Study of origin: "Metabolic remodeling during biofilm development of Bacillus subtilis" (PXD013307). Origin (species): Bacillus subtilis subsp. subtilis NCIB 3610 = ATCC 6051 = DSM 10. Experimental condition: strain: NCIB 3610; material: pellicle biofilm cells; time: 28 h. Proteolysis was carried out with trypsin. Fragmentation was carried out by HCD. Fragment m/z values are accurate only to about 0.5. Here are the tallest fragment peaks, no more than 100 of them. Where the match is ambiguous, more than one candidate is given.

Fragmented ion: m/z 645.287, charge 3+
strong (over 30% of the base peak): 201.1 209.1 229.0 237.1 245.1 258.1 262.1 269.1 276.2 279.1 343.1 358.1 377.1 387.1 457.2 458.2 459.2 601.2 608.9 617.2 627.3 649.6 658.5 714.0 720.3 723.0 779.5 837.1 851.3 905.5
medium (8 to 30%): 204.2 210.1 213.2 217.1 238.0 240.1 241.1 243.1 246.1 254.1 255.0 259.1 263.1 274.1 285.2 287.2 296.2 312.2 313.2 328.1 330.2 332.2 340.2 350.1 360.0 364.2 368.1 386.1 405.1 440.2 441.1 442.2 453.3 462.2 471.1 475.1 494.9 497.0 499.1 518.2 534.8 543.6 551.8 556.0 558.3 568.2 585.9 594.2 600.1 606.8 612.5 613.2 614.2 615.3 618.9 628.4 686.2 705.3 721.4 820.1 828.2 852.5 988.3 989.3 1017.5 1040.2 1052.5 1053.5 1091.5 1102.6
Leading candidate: NM[Oxidation]DLEVNNHMAMLEEK (prob. 0.99)
Modifications: oxidation on M2
Elemental formula: C78H128N22O29S3
Matched intensity: 29%
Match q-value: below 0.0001
Protein: Translation initiation factor IF-2 (infB, P17889)
Protein's organism: Bacillus subtilis
Residues the ladder does not order: N1-M2, A11-M12, E15-K16
Annotated peaks: 245.1 is b2-NH3, 262.1 is b2, 276.2 is y2, 377.1 is b3, 405.1 is y3, 462.2 is a4, 494.9 is y8^2+, 518.2 is y4, 551.8 is y9^2+, 601.2 is b5-H2O, 608.9 is y10^2+, 658.5 is y11^2+, 720.3 is y6, 721.4 is y6 M+1, 723.0 is y12^2+, 779.5 is y13^2+, 837.1 is y14^2+, 851.3 is y7, 852.5 is y7 M+1, 1102.6 is y9